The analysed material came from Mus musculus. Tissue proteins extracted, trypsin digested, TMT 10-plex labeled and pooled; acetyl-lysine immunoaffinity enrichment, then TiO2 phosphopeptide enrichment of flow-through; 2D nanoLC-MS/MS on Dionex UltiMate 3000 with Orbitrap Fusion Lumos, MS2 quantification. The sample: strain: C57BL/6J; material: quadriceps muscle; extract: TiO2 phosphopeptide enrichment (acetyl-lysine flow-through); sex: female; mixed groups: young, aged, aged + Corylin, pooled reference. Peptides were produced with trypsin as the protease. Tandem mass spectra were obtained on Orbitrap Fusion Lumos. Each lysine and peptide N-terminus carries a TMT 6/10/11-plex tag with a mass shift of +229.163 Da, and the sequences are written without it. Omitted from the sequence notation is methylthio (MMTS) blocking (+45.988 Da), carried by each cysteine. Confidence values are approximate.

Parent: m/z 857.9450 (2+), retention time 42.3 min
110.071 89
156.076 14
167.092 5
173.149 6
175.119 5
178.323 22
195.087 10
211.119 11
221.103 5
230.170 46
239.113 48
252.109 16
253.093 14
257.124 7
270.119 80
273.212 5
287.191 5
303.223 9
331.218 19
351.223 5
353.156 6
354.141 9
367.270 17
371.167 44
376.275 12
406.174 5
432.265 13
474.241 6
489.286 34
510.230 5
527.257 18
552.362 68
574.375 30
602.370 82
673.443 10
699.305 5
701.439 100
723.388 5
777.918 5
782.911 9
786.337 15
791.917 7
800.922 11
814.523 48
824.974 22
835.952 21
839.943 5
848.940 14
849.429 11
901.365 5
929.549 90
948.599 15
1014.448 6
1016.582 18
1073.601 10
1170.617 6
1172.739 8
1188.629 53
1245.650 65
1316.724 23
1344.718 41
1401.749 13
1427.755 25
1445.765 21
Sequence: TTGIVLDSGDGVTHN, 99%
Calculated monoisotopic mass: 1713.8736 Da
Mass error: +1.1 ppm
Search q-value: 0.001
What each peak is: 110.071 Imm-H | 211.119 internal-TH-CO | 221.103 internal-TH-H2O | 230.170 whole tag | 239.113 internal-TH | 252.109 y2-H2O | 253.093 y2-NH3 | 270.119 y2 | 303.223 a1 | 331.218 b1 | 353.156 y3-H2O | 354.141 y3-NH3 | 371.167 y3 | 432.265 b2 | 489.286 b3 | 510.230 y5-NH3 | 527.257 y5 | 574.375 a4 | 602.370 b4 | 673.443 a5 | 699.305 y7 | 701.439 b5 | 782.911 b14-H2O^2+ | 786.337 y8 | 791.917 b14^2+ | 814.523 b6 | 848.940 parent-H2O^2+ | 849.429 parent-NH3^2+ | 901.365 y9 | 929.549 b7 | 1014.448 y10 | 1016.582 b8 | 1073.601 b9 | 1170.617 b10-H2O | 1188.629 b10 | 1245.650 b11 | 1316.724 a12 | 1344.718 b12 | 1427.755 b13-H2O | 1445.765 b13